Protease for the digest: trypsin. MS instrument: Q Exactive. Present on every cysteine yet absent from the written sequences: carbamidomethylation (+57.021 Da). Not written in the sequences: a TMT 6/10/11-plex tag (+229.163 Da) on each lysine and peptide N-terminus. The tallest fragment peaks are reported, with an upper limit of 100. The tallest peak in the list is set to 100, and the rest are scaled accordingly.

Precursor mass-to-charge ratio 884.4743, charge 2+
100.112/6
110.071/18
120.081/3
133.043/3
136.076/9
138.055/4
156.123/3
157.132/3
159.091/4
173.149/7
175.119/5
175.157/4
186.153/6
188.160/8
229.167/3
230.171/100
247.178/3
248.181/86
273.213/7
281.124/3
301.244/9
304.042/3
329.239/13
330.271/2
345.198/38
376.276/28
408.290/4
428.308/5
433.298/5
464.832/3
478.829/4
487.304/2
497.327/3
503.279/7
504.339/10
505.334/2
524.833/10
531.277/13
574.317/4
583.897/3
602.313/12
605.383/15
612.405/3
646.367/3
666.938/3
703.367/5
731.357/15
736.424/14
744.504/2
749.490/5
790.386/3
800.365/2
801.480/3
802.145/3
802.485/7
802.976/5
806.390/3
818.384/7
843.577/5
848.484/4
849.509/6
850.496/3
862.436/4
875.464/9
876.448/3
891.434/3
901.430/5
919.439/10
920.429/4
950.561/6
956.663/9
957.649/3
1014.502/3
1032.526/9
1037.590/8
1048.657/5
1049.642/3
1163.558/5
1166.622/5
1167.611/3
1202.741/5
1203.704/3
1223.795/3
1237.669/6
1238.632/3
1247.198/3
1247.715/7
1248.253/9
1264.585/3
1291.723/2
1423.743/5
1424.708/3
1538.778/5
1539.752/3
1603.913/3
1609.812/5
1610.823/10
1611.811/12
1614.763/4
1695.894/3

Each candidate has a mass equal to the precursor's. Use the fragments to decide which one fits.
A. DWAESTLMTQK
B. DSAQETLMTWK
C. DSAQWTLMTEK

(A)
b and y ions matched: 18 for A, 3 for B and 4 for C.

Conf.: high, 99%
Ion assignments:
ion	m/z
Imm-W	159.091
intact tag	230.171
b1	345.198
y1	376.276
y2-NH3	487.304
a2	503.279
y2	504.339
b2	531.277
a3	574.317
b3	602.313
y3	605.383
y10-H2O^2+	703.367
b4	731.357
y4	736.424
b5	818.384
y5	849.509
parent-H2O^2+	875.464
b6-H2O	901.430
b6	919.439
y6	950.561
b7-H2O	1014.502
b7	1032.526
y7	1037.590
b8	1163.558
y8	1166.622
y9	1237.669
y10	1423.743